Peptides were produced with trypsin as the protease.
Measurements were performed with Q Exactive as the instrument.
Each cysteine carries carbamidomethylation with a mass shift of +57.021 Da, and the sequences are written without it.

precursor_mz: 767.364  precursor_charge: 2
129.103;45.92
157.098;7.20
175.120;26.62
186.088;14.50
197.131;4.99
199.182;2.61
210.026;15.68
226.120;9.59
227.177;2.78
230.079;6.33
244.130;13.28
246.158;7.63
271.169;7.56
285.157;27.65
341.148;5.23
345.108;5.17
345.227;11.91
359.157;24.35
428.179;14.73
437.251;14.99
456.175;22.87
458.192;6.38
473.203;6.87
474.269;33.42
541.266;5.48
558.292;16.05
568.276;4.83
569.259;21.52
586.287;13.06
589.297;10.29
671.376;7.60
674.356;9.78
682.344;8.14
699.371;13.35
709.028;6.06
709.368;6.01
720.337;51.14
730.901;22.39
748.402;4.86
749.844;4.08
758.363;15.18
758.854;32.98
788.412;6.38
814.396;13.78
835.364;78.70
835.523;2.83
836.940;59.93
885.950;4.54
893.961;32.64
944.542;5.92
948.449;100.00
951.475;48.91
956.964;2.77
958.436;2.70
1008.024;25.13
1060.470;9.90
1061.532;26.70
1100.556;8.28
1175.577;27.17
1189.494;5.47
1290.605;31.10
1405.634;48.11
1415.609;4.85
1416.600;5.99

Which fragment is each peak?
175.120 is y1 | 246.158 is y2 | 345.227 is y3 | 474.269 is y4 | 589.297 is y5 | 720.337 is y6 | 835.364 is y7 | 948.449 is y8 | 1061.532 is y9 | 1175.577 is y10 | 1290.605 is y11 | 1405.634 is y12 | 244.130 is b2 | 359.157 is b3 | 473.203 is b4 | 586.287 is b5 | 699.371 is b6 | 814.396 is b7 | 1060.470 is b9 | 226.120 is b2-H2O | 341.148 is b3-H2O | 456.175 is b4-NH3 | 568.276 is b5-H2O | 569.259 is b5-NH3 | 682.344 is b6-NH3 | 558.292 is a5 | 671.376 is a6 | 758.363 is parent-H2O++ | 758.854 is parent-NH3++ | 199.182 is int LL-CO | 227.177 is int LL | 230.079 is int DN | 345.108 is int DDN | 458.192 is int DDNL

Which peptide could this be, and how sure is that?
KDDNLLDMDEVAR
P(correct): 0.99

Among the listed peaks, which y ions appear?
y1, y2, y3, y4, y5, y6, y7, y8, y9, y10, y11 and y12.